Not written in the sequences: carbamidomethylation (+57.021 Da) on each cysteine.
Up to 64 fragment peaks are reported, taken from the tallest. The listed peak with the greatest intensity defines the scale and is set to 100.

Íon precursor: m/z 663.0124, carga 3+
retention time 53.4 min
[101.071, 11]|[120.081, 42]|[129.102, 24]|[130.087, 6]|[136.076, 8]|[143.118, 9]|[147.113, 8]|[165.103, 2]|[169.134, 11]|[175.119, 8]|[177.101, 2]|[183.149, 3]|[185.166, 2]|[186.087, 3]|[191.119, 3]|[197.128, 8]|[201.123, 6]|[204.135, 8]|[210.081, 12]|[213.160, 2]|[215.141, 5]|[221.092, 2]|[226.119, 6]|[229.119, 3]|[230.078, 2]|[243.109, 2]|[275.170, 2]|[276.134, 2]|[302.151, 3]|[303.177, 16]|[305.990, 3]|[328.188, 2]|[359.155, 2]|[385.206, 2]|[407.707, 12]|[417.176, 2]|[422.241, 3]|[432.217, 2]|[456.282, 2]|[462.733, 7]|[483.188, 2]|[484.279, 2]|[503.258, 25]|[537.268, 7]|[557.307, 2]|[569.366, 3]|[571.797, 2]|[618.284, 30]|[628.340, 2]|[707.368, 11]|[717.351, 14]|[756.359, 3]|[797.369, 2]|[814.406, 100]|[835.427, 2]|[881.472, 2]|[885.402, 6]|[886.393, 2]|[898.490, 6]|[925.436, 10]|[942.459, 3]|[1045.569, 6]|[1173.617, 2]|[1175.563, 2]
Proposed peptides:
1. IKDLVANSGFQPVDAEQR - 0.98
Chemical formula: C86H139N25O29
Precursor mass error: -0.8 ppm
Matched intensity: 68%
Cleavages seen: 10 of 17
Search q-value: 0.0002
Organism: Clostridioides difficile
Observed mass: 1986.015 Da
Labelled peaks: imm Q at 101.071, imm F at 120.081, PV-CO internal at 169.134, y1 at 175.119, LV-CO internal at 185.166, AN internal at 186.087, PV internal at 197.128, DL-CO internal at 201.123, LV internal at 213.160, QP internal at 226.119, DL internal at 229.119, FQ internal at 276.134, y2 at 303.177, DLV internal at 328.188, y7 2+ at 407.707, y3 at 432.217, KDLV internal at 456.282, y8-H2O 2+ at 462.733, y4 at 503.258, b5 at 569.366, y5 at 618.284, y6 at 717.351, y7 at 814.406, b9-NH3 at 881.472, b9 at 898.490, y8-NH3 at 925.436, y8 at 942.459, b10 at 1045.569, b11 at 1173.617

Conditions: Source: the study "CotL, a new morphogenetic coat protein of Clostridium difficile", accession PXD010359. The origin of the sample is Clostridioides difficile 630. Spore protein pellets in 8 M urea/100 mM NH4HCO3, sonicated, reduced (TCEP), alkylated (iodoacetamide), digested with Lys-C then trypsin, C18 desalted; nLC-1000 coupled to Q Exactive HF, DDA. Digestion: trypsin. Note that the data were acquired on Q Exactive HF with HCD fragmentation.